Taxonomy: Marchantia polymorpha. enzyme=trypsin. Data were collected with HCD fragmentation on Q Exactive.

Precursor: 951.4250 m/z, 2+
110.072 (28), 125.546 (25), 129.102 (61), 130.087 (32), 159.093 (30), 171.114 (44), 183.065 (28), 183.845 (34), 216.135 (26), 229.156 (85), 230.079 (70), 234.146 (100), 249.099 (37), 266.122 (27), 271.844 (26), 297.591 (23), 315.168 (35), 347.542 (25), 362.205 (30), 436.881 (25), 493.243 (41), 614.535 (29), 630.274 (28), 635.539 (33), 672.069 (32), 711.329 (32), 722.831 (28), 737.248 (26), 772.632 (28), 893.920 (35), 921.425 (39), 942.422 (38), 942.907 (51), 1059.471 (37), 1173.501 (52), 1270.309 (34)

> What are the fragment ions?
- y2, 234.146
- y3, 362.205
- y4, 493.243
- y8, 921.425
- y10, 1173.501
- y13^2, 722.831
- y17^2, 893.920
- b3, 230.079
- b7, 630.274
- y1-H2O, 129.102
- y1-NH3, 130.087
- y2-H2O, 216.135
- b8-H2O, 711.329
- p-H2O^2, 942.422
- p-NH3^2, 942.907
- int. GI, 171.114
- imm. H, 110.072
- imm. W, 159.093

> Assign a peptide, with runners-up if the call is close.
* DGGIDATVDHANGWMQSK (confident)

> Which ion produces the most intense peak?
m/z 234.146, ion y2, the last 2 residues (SK), charge 1+.

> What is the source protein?
PCI domain-containing protein (AXG93_4170s1120, A0A176VMY3), residues 820 to 837.

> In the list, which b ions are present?
b3 and b7.